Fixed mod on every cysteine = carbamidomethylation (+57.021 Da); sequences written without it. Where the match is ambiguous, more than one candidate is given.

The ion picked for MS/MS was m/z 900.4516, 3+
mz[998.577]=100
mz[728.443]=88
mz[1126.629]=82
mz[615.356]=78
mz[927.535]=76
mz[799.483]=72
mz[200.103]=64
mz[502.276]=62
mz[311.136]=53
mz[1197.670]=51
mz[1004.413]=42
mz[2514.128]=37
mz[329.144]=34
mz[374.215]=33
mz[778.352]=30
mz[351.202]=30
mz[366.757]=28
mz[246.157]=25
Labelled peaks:
ion	m/z
y2	246.16
y3	374.22
y4	502.28
y5	615.36
y6	728.44
y7	799.48
y8	927.54
y9	998.58
y10	1126.63
b18-H2O 2+	778.35
internal-AQ	200.10
internal-AQE-H2O	311.14
internal-AQE	329.14
Plausible peptides:
  GGGGDAGSKGPMVSAQESQAQAILQQAR | 0.90
Mods: none | Calculated monoisotopic mass: 2698.3093 Da | Intensity explained: 81% | Backbone bonds with an ion: 9 of 27 | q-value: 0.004 | Source protein: Collagen alpha-1(V) chain (Col5a1, Q9JI03) | Position in protein: 529-556 | Cleavage: one end was not made by the enzyme

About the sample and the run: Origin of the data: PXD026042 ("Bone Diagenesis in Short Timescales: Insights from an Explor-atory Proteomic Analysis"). The sample was sourced from Rattus rattus. Sample details: material: limb bone; extract: acid-insoluble guanidine hydrochloride extract. Proteins were digested with trypsin. Acquisition instrument: Q Exactive HF.